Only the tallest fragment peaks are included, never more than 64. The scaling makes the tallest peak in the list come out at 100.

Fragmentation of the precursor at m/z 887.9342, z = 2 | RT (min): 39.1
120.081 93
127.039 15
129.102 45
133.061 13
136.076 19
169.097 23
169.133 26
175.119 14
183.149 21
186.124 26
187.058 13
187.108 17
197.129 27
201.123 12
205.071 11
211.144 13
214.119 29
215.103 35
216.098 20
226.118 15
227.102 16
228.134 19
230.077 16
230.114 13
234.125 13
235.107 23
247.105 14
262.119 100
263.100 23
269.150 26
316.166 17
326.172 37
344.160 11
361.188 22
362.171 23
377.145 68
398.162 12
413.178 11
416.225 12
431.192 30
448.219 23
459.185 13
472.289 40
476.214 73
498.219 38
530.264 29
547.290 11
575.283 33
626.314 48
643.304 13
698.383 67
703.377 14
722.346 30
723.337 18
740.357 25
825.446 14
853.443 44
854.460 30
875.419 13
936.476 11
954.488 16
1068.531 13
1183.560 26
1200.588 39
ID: VDFNVPLDGDKNITNN (confidence 99%)
Chemical formula: C76H119N21O28 | Precursor mass error: +0.3 ppm | Backbone bonds with an ion: 9 of 15 | Source protein: Phosphoglycerate kinase (AA0117_g309, A0A177DQW9) | Location: 23-38 | Stretches of unproven order: V1-D2, P6-D8, G9-D10, N12-T14
Fragment matches:
133.061,y1
247.105,y2
703.377,y6
875.419,y8
215.103,b2
362.171,b3
476.214,b4
575.283,b5
1200.588,b11
230.077,y2-NH3
344.160,b3-H2O
459.185,b4-NH3
1183.560,b11-NH3
187.108,a2
448.219,a4
547.290,a5
326.172,internal-PLD
361.188,internal-FNV
377.145,internal-DFN
498.219,internal-PLDGD
626.314,internal-PLDGDK
120.081,imm. F

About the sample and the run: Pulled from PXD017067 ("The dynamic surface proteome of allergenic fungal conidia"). Sample conditions: organism: Alternaria alternata; material: resting conidia. Proteins were proteolysed with trypsin. Data acquired on Q Exactive.